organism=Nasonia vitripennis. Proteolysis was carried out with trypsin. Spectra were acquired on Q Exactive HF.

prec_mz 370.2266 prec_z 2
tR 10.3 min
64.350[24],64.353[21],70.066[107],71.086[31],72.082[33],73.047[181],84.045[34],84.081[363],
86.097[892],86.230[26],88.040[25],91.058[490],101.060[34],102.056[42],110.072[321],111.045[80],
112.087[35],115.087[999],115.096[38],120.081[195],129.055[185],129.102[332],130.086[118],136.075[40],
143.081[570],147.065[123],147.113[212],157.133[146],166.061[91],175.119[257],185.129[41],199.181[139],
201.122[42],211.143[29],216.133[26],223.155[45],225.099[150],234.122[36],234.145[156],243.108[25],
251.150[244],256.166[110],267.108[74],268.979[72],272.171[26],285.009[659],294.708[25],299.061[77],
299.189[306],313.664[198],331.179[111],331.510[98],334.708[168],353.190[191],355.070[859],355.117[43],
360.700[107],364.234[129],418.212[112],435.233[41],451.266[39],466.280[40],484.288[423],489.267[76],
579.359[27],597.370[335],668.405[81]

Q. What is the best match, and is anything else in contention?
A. AALIHSK, 0.99

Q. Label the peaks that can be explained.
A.
  84.081 immonium K-17
  86.097 immonium L/I
  110.072 immonium H
  115.087 a2
  129.102 y1-18
  130.086 y1-17
  143.081 b2
  147.113 y1
  157.133 internal AL-28
  185.129 internal AL
  216.133 y2-18
  223.155 internal IH-28
  225.099 internal HS
  234.145 y2
  251.150 internal IH
  256.166 b3
  299.189 y5^2+
  334.708 y6^2+
  353.190 y3-18
  364.234 internal LIH
  451.266 internal LIHS
  466.280 y4-18
  484.288 y4
  579.359 y5-18
  597.370 y5
  668.405 y6

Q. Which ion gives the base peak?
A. The ion at m/z 115.087 is a2, corresponding to the first 2 residues (AA), charge 1+, minus CO.

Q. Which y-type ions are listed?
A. y1, y2, y4, y5 and y6.